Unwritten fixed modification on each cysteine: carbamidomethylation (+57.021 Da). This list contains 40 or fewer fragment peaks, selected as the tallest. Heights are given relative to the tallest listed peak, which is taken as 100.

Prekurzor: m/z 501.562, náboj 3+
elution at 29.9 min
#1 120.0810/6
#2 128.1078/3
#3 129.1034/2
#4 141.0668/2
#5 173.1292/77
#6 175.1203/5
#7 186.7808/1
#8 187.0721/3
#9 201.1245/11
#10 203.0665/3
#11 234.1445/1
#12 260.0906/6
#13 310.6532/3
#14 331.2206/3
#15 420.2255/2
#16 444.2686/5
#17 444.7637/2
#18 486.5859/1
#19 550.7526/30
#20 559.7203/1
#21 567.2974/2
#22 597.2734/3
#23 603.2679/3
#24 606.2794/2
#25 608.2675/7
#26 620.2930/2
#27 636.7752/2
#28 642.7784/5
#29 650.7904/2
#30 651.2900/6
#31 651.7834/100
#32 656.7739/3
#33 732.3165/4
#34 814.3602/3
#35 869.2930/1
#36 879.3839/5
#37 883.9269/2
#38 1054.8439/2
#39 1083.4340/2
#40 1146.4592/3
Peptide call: SISN(deam)GFFECERR
Reliability: very high
Monoisotopic mass: 1501.6620 Da
Matched intensity: 83%
Bonds covered: 6 of 11
Source protein: Thyroglobulin (TG, P01266)
Protein positions: 1988-1999
Measured neutral mass: 1501.664 Da
Peak labels: [(120.08, "immonium F"), (173.13, "a(2)"), (175.12, "y(1)"), (201.12, "b(2)"), (203.07, "SN(deam) internal"), (260.09, "SN(deam)G internal"), (310.65, "y(4)^2+"), (331.22, "y(2)"), (550.75, "y(8)^2+"), (603.27, "y(4)-NH3"), (608.27, "y(9)^2+"), (620.29, "y(4)"), (642.78, "y(10)-H2O^2+"), (651.78, "y(10)^2+"), (732.32, "y(5)-NH3"), (879.38, "y(6)-NH3")]

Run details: In terms of species, the sample is from Homo sapiens. Digestion of the proteins employed trypsin. These are HCD spectra.